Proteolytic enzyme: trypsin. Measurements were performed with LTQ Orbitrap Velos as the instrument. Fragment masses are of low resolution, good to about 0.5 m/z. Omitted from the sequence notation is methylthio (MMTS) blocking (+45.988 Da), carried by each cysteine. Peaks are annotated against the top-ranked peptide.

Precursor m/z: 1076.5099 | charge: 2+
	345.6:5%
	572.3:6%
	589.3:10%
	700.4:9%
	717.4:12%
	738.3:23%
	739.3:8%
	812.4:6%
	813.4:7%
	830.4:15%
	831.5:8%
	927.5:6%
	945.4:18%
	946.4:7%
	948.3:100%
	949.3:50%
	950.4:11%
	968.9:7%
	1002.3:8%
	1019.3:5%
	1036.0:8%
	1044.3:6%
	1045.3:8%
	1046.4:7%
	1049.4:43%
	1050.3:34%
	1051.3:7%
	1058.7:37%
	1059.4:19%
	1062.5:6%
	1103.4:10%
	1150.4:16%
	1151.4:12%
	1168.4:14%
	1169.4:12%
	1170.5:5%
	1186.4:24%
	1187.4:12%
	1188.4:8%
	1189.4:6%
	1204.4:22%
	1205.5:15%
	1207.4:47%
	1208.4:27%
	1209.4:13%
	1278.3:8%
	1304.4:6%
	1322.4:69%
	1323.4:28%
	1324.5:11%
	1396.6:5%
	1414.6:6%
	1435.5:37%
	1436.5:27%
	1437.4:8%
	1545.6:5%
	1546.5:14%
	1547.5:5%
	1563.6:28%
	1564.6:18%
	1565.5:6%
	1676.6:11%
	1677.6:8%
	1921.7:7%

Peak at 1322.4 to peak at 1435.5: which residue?
Gap of 113.1 observed, consistent with residue mass 113.1 for leucine or isoleucine (L/I).

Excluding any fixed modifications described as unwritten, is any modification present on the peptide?
Yep: oxidation on M3.

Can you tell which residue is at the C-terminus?
R, that is, arginine.

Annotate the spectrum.
y6 (738.3); y8 +PI (948.3); y9 +T (1049.4); y10 +T (1150.4); y11 +G (1207.4); y12 +D (1322.4); y13 +L (1435.5); y15 +LQ (1676.6); y17 2+ +M[Oxidation]L (968.9); b6 (717.4); b7 +L (830.4); b8 +D (945.4); b9 +G (1002.3); b10 +T (1103.4); b11 +T (1204.4); b13 +PI (1414.6); y12-H2O (1304.4); b5-NH3 (572.3); b7-H2O (812.4); b7-NH3 (813.4); b8-H2O (927.5); b11-H2O (1186.4); b13-H2O (1396.6); y5 or b5 (589.3); b14-NH3 or y14-NH3 (1546.5); y14 or b14 (1563.6); y6 isotope (739.3); b7 isotope (831.5); b8 isotope (946.4); y8 isotope (949.3); y9 isotope (1050.3); y10 isotope (1151.4); b11 isotope (1205.5); y11 isotope (1208.4); y12 isotope (1323.4); y13 isotope (1436.5); y15 isotope (1677.6)

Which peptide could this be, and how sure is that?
{"TNM[Oxidation]LLQLDGTTPICEDIGR": "confident, 99%"}

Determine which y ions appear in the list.
y6, y8, y9, y10, y11, y12, y13, y15 and y17.